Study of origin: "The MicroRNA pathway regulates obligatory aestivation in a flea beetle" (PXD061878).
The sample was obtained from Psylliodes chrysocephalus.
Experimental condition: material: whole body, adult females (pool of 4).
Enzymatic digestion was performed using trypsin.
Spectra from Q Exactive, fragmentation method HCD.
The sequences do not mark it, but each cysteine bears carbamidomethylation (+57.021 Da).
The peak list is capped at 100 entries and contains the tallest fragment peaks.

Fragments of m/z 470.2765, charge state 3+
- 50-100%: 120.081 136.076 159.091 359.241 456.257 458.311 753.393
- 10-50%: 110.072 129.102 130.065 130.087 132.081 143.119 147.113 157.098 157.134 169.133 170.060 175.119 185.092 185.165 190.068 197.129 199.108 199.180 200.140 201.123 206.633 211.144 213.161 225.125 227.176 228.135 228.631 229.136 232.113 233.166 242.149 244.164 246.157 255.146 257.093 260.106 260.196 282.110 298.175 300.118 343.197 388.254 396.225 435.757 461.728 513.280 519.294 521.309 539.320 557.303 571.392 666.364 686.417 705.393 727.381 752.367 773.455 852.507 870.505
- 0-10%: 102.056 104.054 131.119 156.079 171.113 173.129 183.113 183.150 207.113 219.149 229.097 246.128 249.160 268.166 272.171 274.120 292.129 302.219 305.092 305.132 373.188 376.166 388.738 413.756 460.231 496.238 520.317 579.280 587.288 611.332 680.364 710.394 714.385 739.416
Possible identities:
1. LQTPVPSDIVIAR (high, 99%)
PTMs: none | Elemental formula: C63H109N17O19 | Monoisotopic mass: 1407.8086 Da | Precursor mass error: -0.6 ppm | Bond coverage: 10 of 12 | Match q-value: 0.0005 | Source protein: C-1-tetrahydrofolate synthase, cytoplasmic (PSYICH_LOCUS15104, A0A9P0GLG2) | Protein positions: 342-354 | Protein's organism: Psylliodes chrysocephalus | Stretches of unproven order: L1-Q2, P4-V5
Annotation: y1 = 175.119 | b2-NH3 = 225.125 | b2 = 242.149 | y2 = 246.157 | int PSD-H2O = 282.110 | int TPV = 298.175 | int PSD = 300.118 | b3 = 343.197 | y3 = 359.241 | y8²⁺ = 435.757 | y4 = 458.311 | int PVPSD = 496.238 | b5-H2O = 521.309 | b5 = 539.320 | y5 = 571.392 | y6 = 686.417 | b7-H2O = 705.393 | y7 = 773.455 | y8-H2O = 852.507 | y8 = 870.505